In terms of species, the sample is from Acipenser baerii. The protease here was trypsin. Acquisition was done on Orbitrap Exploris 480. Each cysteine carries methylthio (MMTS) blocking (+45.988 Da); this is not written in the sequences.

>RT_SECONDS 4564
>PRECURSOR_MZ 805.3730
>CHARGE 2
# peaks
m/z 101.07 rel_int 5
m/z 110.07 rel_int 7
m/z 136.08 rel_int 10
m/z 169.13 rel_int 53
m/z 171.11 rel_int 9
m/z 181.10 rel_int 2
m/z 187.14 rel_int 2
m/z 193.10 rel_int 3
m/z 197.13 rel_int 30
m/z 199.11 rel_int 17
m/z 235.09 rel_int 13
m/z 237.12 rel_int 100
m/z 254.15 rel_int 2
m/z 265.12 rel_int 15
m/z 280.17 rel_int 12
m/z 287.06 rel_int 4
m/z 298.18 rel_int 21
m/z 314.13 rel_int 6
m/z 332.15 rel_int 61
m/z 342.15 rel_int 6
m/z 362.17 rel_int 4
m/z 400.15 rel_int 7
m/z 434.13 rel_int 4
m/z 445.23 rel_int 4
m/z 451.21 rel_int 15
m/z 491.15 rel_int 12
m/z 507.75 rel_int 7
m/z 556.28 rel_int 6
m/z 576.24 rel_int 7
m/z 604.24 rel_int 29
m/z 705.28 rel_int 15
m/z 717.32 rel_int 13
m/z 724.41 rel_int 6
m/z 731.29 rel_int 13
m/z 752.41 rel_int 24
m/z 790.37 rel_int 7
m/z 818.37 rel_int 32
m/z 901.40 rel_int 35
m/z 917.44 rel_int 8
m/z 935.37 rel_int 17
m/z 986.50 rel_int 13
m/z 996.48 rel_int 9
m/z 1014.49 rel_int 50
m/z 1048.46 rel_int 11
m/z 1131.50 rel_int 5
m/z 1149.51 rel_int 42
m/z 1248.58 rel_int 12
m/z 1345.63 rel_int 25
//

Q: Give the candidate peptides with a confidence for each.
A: TYPVTIGFHCLPTD
Conf.: 99%

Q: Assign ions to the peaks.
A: 110.07 -> imm. H; 136.08 -> imm. Y; 169.13 -> int. PV-CO; 171.11 -> int. IG; 181.10 -> int. PT-H2O; 197.13 -> int. PV; 199.11 -> int. PT; 235.09 -> y2; 237.12 -> a2; 265.12 -> b2; 280.17 -> int. PVT-H2O; 287.06 -> int. HC; 298.18 -> int. PVT; 314.13 -> y3-H2O; 332.15 -> y3; 342.15 -> int. GFH; 362.17 -> b3; 400.15 -> int. HCL; 434.13 -> int. FHC; 445.23 -> y4; 491.15 -> int. GFHC; 731.29 -> y6; 935.37 -> y8; 1048.46 -> y9; 1131.50 -> y10-H2O; 1149.51 -> y10; 1248.58 -> y11; 1345.63 -> y12

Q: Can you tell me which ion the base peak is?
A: The ion at m/z 237.12 is a2, corresponding to the first 2 residues (TY), charge 1+, minus CO.

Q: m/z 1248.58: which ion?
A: m/z 1248.58 is due to y11, that is, the last 11 residues (VTIGFHCLPTD), charge 1+.